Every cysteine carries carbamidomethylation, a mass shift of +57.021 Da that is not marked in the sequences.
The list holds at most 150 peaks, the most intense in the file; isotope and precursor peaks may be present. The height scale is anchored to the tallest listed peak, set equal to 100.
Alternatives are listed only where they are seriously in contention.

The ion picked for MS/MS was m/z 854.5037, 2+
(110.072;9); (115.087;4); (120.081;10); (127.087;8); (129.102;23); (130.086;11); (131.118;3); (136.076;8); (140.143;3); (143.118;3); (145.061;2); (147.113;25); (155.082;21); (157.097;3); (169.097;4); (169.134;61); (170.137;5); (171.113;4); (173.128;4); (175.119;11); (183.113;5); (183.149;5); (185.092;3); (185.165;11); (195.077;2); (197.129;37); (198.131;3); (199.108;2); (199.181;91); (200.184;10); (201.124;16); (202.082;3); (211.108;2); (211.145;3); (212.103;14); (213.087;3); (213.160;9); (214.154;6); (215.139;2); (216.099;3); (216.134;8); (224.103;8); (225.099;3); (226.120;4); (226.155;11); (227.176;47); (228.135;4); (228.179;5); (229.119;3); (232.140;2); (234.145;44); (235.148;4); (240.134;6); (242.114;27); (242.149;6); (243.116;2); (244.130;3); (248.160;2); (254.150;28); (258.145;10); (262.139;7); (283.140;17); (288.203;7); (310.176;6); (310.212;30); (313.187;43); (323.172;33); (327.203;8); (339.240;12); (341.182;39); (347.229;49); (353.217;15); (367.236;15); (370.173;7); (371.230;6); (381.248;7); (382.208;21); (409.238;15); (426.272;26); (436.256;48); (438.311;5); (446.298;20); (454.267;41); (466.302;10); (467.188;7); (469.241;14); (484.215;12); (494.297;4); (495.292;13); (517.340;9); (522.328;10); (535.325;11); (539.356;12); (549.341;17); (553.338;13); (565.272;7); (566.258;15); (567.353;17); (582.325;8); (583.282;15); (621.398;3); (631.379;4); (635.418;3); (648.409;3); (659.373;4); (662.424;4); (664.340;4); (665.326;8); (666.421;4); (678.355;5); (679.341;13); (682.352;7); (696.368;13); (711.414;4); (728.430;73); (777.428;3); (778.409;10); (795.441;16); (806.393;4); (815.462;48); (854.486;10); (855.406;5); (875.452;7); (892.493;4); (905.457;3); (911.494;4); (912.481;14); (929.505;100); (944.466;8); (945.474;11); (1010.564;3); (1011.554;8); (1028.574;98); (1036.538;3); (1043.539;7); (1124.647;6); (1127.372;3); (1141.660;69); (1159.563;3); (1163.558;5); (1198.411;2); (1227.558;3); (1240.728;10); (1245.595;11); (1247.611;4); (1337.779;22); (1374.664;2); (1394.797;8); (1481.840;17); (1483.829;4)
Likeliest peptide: ILSGPVLVNSPNAVLSK
Probability correct: 0.99
Modifications: none
Monoisotopic mass: 1706.9931 Da
Error: -0.1 ppm
Backbone bonds with an ion: 15 of 16
Measured neutral mass: 1706.993 Da
Order not fixed by the main ion series: none
Interpreted peaks: 147.113 [y1], 234.145 [y2], 347.229 [y3], 446.298 [y4], 517.340 [y5], 631.379 [y6], 728.430 [y7], 815.462 [y8], 929.505 [y9], 1028.574 [y10], 1141.660 [y11], 1240.728 [y12], 1337.779 [y13], 1394.797 [y14], 1481.840 [y15], 227.176 [b2], 371.230 [b4], 567.353 [b6], 129.102 [y1-H2O], 130.086 [y1-NH3], 216.134 [y2-H2O], 911.494 [y9-H2O], 912.481 [y9-NH3], 1010.564 [y10-H2O], 1011.554 [y10-NH3], 353.217 [b4-H2O], 549.341 [b6-H2O], 662.424 [b7-H2O], 199.181 [a2], 539.356 [a6], 127.087 [internal-GP-CO], 143.118 [internal-AV-CO], 145.061 [internal-SG], 155.082 [internal-GP], 157.097 [internal-SP-CO], 169.134 [internal-PV-CO], 171.113 [internal-AV], 173.128 [internal-LS-CO], 183.113 [internal-LS-H2O], 185.092 [internal-SP], 185.165 [internal-VL-CO], 197.129 [internal-PV], 201.124 [internal-LS], 202.082 [internal-NS], 212.103 [internal-PN], 213.160 [internal-VL], 224.103 [internal-SGP-H2O], 240.134 [internal-LSG-H2O], 242.114 [internal-SGP], 254.150 [internal-GPV], 258.145 [internal-LSG], 283.140 [internal-PNA], 310.212 [internal-PVL], 327.203 [internal-LVN], 341.182 [internal-SGPV], 367.236 [internal-GPVL], 370.173 [internal-SPNA], 382.208 [internal-PNAV], 426.272 [internal-VLVN], 495.292 [internal-PNAVL], 582.325 [internal-PNAVLS], 170.137 [internal-PV-CO isotope], 198.131 [internal-PV isotope], 200.184 [a2 isotope], 228.179 [b2 isotope], 235.148 [y2 isotope], 243.116 [internal-SGP isotope]

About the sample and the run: The study covers Spodoptera frugiperda and Trichoplusia ni. Conditions of this sample: strain: Sf21; material: cells; extract: tryptic peptides, high pH reversed-phase prefractionated; method: MaxQuant Andromeda peak list, HCD FTMS. Digestion was done with trypsin. Note that fragments of known charge are reported as if singly charged.